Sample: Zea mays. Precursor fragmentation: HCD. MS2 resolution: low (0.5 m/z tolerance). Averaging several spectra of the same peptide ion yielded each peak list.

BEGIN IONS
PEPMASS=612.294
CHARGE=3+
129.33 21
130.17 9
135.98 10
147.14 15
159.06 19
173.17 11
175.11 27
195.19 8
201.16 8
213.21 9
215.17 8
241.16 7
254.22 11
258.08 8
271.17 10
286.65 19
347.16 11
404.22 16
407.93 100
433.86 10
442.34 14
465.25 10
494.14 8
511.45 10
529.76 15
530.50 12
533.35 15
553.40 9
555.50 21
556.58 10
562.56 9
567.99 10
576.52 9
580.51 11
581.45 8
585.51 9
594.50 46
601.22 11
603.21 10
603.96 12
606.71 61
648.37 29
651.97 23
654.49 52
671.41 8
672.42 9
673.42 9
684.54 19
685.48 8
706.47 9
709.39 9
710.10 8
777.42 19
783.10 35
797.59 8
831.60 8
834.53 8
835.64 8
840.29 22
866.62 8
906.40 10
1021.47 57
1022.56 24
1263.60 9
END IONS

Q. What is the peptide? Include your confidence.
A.
#1 NRFDDEEDLELQRR (very high, 99%)

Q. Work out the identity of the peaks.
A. {"y1": 175.11, "b2-NH3": 254.22, "b2": 271.17, "y6^2": 407.93, "y3-NH3": 442.34, "y7^2": 465.25, "b8^2": 511.45, "y8^2": 529.76, "b4": 533.35, "b9^2": 567.99, "y9-H2O^2": 585.51, "y9^2": 594.50, "prec-H2O^3": 606.71, "b5": 648.37, "y10^2": 651.97, "y11^2": 709.39, "b6": 777.42, "y12^2": 783.10, "y6-NH3": 797.59, "b7": 906.40, "b8": 1021.47, "b8 M+1": 1022.56, "b10": 1263.60}

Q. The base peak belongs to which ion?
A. The ion observed at m/z 407.93 is y6^2. It represents the last 6 residues (LELQRR), charge 2+.

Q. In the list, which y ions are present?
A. y1, y6, y7, y8, y9, y10, y11 and y12.

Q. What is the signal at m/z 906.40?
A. m/z 906.40 = b7; the first 7 residues (NRFDDEE), charge 1+.

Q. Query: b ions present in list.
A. b2, b4, b5, b6, b7, b8, b9 and b10.